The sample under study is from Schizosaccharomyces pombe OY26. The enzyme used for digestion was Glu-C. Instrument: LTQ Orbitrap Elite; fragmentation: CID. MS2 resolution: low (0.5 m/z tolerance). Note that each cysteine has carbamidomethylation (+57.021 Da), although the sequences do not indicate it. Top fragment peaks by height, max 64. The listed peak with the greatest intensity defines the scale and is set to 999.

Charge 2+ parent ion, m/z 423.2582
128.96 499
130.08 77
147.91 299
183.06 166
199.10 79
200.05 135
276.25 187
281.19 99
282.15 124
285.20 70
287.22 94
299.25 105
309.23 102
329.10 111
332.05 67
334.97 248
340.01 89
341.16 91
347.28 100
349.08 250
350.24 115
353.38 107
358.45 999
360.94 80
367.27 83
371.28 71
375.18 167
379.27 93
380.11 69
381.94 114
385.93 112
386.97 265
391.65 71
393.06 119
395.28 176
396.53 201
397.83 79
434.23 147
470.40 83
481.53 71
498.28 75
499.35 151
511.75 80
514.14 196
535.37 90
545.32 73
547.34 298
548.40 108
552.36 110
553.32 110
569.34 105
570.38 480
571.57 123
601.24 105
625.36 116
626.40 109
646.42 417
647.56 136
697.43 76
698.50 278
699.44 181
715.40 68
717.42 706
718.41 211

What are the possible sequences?
KAVLSAKE (confidence 99%)

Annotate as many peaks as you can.
m/z 717.42: y7
m/z 570.38: b6
m/z 646.42: y6
m/z 547.34: y5
m/z 698.50: b7
m/z 718.41: y7 M+1
m/z 276.25: y2
m/z 395.28: b4-NH3
m/z 183.06: b2-NH3
m/z 499.35: b5
m/z 434.23: y4
m/z 647.56: y6 M+1
m/z 200.05: b2
m/z 282.15: b3-NH3
m/z 571.57: b6 M+1
m/z 552.36: b6-H2O
m/z 548.40: y5 M+1
m/z 299.25: b3
m/z 347.28: y3
m/z 281.19: b3-H2O

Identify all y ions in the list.
y2, y3, y4, y5, y6 and y7.

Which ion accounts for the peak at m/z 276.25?
The signal at m/z 276.25 corresponds to y2, namely the last 2 residues (KE), charge 1+.

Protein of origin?
N-terminal acetyltransferase B complex subunit arm1 (arm1, Q9Y809), residues 625 to 632.